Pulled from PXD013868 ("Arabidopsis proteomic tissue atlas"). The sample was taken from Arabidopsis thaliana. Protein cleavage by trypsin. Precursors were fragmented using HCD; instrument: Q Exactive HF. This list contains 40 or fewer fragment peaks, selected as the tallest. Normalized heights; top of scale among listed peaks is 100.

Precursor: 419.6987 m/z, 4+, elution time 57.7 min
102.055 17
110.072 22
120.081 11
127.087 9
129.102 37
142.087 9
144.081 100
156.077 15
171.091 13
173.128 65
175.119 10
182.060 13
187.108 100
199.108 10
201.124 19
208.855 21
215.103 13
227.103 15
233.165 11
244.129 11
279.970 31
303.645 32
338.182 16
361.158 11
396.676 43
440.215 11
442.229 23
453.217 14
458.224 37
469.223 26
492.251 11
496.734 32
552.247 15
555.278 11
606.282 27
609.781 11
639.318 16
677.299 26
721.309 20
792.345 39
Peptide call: DVKDPESIADHMYR
Reliability: confident, 99%
Could also be: none
PTMs: none
Molecular formula: C71H110N20O25S
Precursor error: -0.9 ppm
Matched intensity: 64%
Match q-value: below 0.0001
Observed mass: 1674.766 Da
Ion assignments:
102.055 17 imm(E)
110.072 22 imm(H)
120.081 11 unassigned
127.087 9 unassigned
129.102 37 unassigned
142.087 9 unassigned
144.081 100 unassigned
156.077 15 unassigned
171.091 13 unassigned
173.128 65 int(SI-CO)
175.119 10 y1
182.060 13 unassigned
187.108 100 a2
199.108 10 int(PE-CO)
201.124 19 int(SI)
208.855 21 unassigned
215.103 13 b2
227.103 15 int(PE)
233.165 11 unassigned
244.129 11 int(KD)
279.970 31 unassigned
303.645 32 y4++
338.182 16 y2
361.158 11 y5++
396.676 43 y6++
440.215 11 b4-H2O
442.229 23 unassigned
453.217 14 y7++
458.224 37 b4
469.223 26 y3
492.251 11 unassigned
496.734 32 y8++
552.247 15 y9-H2O++
555.278 11 b5
606.282 27 y4
609.781 11 y10++
639.318 16 unassigned
677.299 26 unassigned
721.309 20 y5
792.345 39 y6